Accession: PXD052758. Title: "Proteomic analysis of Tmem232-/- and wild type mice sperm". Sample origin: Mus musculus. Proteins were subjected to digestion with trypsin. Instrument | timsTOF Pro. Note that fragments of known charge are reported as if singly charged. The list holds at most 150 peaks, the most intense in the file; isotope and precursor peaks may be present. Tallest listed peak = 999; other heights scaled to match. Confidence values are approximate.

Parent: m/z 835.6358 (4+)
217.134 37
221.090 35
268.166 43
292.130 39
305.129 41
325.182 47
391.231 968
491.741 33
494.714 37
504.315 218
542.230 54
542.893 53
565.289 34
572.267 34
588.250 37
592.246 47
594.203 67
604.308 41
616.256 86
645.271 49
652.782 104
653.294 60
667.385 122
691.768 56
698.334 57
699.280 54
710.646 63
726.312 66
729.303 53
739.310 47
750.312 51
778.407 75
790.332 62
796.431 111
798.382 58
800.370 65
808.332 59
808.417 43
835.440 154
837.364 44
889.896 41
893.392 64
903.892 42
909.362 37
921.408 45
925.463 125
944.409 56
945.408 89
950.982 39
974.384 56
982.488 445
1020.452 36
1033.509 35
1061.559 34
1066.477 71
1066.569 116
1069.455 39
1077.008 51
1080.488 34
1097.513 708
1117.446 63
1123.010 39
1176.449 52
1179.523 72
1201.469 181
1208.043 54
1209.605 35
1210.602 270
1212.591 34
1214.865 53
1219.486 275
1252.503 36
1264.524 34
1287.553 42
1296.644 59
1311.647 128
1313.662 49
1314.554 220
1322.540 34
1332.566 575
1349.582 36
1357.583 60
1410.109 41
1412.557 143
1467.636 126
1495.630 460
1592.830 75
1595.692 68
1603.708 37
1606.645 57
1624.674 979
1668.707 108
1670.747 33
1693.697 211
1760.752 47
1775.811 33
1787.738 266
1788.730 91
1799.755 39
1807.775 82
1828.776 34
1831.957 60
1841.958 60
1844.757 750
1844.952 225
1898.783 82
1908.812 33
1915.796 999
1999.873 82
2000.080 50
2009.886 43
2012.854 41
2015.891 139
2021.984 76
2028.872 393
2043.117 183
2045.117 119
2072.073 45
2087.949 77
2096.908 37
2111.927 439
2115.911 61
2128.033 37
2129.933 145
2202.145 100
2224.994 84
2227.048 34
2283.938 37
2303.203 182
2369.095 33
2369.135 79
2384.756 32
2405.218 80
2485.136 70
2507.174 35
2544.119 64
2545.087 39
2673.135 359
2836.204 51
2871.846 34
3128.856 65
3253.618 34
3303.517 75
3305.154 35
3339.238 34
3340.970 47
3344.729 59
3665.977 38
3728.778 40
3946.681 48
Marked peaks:
391.231 → y3
504.315 → y4
667.385 → y5
796.431 → y6
925.463 → y7
982.488 → y8
491.741 → y8²⁺
1097.513 → y9
1210.602 → y10
1311.647 → y11
592.246 → b5
729.303 → b6
974.384 → b9
1219.486 → b12
1332.566 → b13
1495.630 → b14
1624.674 → b15
542.230 → b15³⁺
1787.738 → b16
1844.757 → b17
1915.796 → b18
2028.872 → b19
2129.933 → b20
710.646 → b20³⁺
1179.523 → b22²⁺
1208.043 → b23²⁺
2544.119 → b24
2673.135 → b25
2836.204 → b26
778.407 → y6-H2O
1080.488 → y9-NH3
1201.469 → b12-H2O
1314.554 → b13-H2O
739.310 → b14-H2O²⁺
1606.645 → b15-H2O
1898.783 → b18-NH3
2111.927 → b20-H2O
2224.994 → b21-H2O
1410.109 → b26-NH3²⁺
1467.636 → a14
221.090 → YG internal
292.130 → YGA internal
1788.730 → b16 iso1
ID: SKTDC[Carbamidomethyl]HGGMSGTIYEYGALTIDGEEYIPFK
Confidence: almost certain
Modified residues: carbamidomethylation on C5; Molecular formula: C147H219N35O50S2; Theoretical neutral mass: 3338.5111 Da; Precursor error: +0.9 ppm; Explained intensity: 62%; Bonds covered: 19 of 29; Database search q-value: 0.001; Protein's organism: Mus musculus; Neutral mass: 3338.514 Da; Order taken from the database: S1-C5, G7-M9, S10-T12, P28-K30